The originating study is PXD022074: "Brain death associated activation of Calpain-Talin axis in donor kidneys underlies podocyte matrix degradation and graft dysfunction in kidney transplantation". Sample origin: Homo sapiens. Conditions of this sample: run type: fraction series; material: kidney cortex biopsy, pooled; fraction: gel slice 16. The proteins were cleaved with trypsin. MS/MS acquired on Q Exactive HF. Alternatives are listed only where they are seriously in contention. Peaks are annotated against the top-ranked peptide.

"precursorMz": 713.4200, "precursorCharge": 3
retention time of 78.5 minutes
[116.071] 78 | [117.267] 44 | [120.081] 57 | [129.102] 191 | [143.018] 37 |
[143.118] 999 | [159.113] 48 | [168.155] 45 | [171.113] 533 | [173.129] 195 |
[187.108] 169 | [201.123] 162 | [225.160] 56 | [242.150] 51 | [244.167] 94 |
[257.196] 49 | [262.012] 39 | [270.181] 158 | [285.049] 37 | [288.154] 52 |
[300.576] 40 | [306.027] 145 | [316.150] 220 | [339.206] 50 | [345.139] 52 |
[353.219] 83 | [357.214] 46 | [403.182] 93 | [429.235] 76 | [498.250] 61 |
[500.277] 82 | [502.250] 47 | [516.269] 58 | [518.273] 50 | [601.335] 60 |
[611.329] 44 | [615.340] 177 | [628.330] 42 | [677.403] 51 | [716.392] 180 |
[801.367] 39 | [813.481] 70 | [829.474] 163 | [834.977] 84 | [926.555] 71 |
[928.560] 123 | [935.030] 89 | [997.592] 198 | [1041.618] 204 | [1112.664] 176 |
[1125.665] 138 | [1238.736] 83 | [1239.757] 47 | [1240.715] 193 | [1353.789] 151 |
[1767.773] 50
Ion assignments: 116.071 = y1 +P | 244.167 = y2 +K | 615.340 = y6 | 716.392 = y7 +T | 829.474 = y8 +L | 928.560 = y9 +V | 1041.618 = y10 +L | 1112.664 = y11 +A | 1240.715 = y12 +Q | 1353.789 = y13 +L | 677.403 = y13++ | 834.977 = y16++ +SDI | 935.030 = y18++ +SL | 171.113 = b2 +GI | 270.181 = b3 +V | 357.214 = b4 +S | 242.150 = y4-H2O++ | 339.206 = b4-H2O | 143.118 = a2 | 159.113 = internal VS-CO | 173.129 = internal SL-CO | 187.108 = internal VS | 201.123 = internal SL | 257.196 = internal KK | 288.154 = internal SLS | 316.150 = internal LSD | 345.139 = internal TGGE | 403.182 = internal SLSD | 429.235 = internal LSDI
Best hit: GIVSLSDILQALVLTGGEKKP
Probability: 99%
PTMs: none
Molecular formula: C96H168N24O30
Monoisotopic mass: 2137.2358 Da
Precursor mass error: +1.1 ppm
Protein's organism: Homo sapiens